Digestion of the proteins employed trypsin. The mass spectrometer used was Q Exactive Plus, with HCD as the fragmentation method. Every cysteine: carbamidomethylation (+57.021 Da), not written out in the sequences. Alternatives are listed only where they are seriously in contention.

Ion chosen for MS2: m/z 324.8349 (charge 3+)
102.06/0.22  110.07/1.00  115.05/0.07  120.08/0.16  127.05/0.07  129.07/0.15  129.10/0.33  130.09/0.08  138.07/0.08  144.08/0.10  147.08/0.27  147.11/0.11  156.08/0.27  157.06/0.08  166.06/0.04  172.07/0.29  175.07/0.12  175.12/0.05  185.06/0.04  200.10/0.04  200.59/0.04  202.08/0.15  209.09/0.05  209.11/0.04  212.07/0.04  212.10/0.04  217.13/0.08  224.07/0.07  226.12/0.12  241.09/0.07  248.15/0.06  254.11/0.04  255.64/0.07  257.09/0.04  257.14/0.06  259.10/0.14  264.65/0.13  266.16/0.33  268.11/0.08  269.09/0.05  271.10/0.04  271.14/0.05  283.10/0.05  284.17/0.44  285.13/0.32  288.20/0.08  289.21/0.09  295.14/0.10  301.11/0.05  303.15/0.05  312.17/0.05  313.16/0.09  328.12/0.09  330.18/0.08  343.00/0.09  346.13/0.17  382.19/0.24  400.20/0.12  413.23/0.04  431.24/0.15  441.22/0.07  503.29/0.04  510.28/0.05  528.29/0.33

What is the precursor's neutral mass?
Neutral mass = 3 × (m/z − 1.00728) = 971.483 Da.

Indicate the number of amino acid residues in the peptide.
9 amino acid residues.

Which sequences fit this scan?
{"SSNGVPFHK": "very strong"}

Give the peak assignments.
H immonium = 110.07, F immonium = 120.08, y1-H2O = 129.10, y1-NH3 = 130.09, a2 = 147.08, y1 = 147.11, b2-H2O = 157.06, b2 = 175.07, internal SNG-H2O = 241.09, internal SNG = 259.10, y4^2 = 264.65, y2-H2O = 266.16, b3-H2O = 271.10, internal NGV = 271.14, y2 = 284.17, b4-H2O = 328.12, b4 = 346.13, internal PFH = 382.19, y3-H2O = 413.23, y3 = 431.24, y4-H2O = 510.28, y4 = 528.29

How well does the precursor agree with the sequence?
Theoretical m/z = 324.8348, thus error = +0.4 ppm.

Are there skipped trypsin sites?
No missed cleavages.

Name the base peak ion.
The peak at m/z 110.07 belongs to H immonium, i.e. the immonium ion of histidine.

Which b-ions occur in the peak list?
b2 and b4.